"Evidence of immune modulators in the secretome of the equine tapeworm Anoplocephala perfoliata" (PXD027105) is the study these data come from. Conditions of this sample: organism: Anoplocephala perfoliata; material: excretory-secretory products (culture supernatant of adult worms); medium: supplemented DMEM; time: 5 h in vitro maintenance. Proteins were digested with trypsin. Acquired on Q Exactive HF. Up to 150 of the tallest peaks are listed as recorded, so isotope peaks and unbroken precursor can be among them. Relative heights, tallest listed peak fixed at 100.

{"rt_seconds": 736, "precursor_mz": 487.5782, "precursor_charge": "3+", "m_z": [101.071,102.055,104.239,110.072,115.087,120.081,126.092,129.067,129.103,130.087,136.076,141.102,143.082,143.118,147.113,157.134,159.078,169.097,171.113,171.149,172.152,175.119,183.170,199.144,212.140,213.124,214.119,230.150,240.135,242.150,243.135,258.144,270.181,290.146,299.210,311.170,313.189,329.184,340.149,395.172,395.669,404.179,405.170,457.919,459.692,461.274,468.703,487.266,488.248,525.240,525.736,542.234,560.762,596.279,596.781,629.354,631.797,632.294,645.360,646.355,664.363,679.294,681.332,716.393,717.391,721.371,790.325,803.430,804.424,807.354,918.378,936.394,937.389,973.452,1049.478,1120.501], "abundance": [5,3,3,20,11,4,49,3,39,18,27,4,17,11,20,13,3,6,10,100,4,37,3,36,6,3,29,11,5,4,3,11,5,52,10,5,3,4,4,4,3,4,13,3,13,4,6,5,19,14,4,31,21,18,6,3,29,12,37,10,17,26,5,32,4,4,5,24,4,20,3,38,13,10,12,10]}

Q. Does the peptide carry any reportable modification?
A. No, there is none to report.

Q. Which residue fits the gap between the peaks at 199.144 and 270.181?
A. The peaks are 71.037 apart, matching alanine (A) with residue mass 71.037.

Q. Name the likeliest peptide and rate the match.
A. VVAAAIEQHHDDR (0.99)

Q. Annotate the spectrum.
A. 171.149 a2 | 290.146 y2 | 936.394 y7 | 175.119 y1 | 199.144 b2 | 542.234 y4 | 214.119 internal AAA | 631.797 y11²⁺ | 679.294 y5 | 560.762 y9²⁺ | 807.354 y6 | 110.072 H immonium | 596.279 y10²⁺ | 143.082 internal AA | 525.240 y8²⁺ | 459.692 y7-H2O²⁺ | 405.170 y3 | 1049.478 y8 | 632.294 y11²⁺ isotope | 115.087 internal AA-CO | 143.118 internal VA-CO | 171.113 internal VA | 468.703 y7²⁺ | 596.781 y10²⁺ isotope | 270.181 b3 | 681.332 y12²⁺ | 101.071 Q immonium | 790.325 y6-NH3 | 395.172 y6-H2O²⁺ | 242.150 internal VAA | 172.152 a2 isotope | 340.149 y5²⁺ | 404.179 y6²⁺ | 243.135 internal IE | 102.055 E immonium | 918.378 y7-H2O | 313.189 internal VAAA

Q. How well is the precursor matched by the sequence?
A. The calculated m/z equals 487.5795; accordingly, the error equals -2.7 ppm.